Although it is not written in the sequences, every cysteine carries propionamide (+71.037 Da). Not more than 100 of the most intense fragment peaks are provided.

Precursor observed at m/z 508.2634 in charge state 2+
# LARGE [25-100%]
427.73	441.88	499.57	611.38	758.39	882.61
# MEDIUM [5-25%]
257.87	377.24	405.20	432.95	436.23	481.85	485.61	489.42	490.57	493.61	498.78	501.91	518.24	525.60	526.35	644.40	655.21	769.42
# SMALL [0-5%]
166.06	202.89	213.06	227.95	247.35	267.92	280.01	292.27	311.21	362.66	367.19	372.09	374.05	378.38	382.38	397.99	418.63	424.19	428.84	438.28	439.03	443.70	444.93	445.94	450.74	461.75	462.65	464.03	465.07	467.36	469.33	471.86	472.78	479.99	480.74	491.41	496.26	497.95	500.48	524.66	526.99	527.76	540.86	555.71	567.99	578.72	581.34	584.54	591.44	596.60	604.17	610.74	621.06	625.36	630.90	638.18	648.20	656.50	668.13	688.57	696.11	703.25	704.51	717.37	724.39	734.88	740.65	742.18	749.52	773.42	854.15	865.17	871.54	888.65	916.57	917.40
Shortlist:
- SGLFIHNLD | firm, 99%
PTMs: none | Chemical formula: C46H70N12O14 | Mass error: -1.2 ppm | Cleavages seen: 7 of 8 | Source protein: DUF1015 domain-containing protein (CPZ25_016595, A0A4P9CDU8) | Residues: 405-413 | Measured neutral mass: 1014.512 Da | Residues the ladder does not order: S1-G2
Fragment matches: 377.24 [a4]; 405.20 [b4]; 436.23 [y7 2+]; 441.88 [b8 2+]; 499.57 [precursor-H2O 2+]; 518.24 [b5]; 611.38 [y5]; 655.21 [b6]; 758.39 [y6]; 769.42 [b7]; 871.54 [y7]; 882.61 [b8]

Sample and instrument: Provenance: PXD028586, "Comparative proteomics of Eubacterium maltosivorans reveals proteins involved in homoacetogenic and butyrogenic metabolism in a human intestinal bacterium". Material from Eubacterium maltosivorans was analysed. Eubacterium maltosivorans, a human intestinal acetogen, was grown on lactate plus acetate, on H2/CO2, or on glucose to find proteins involved in lactate use and in the Wood-Ljungdahl pathway. Cell proteomes from each growth condition (three biological replicates each) were compared. Sample conditions: material: cells; time: late exponential phase. Peptides were generated by digestion with trypsin. Acquired on LTQ Orbitrap with CID. Fragment masses are of low resolution, good to about 0.5 m/z.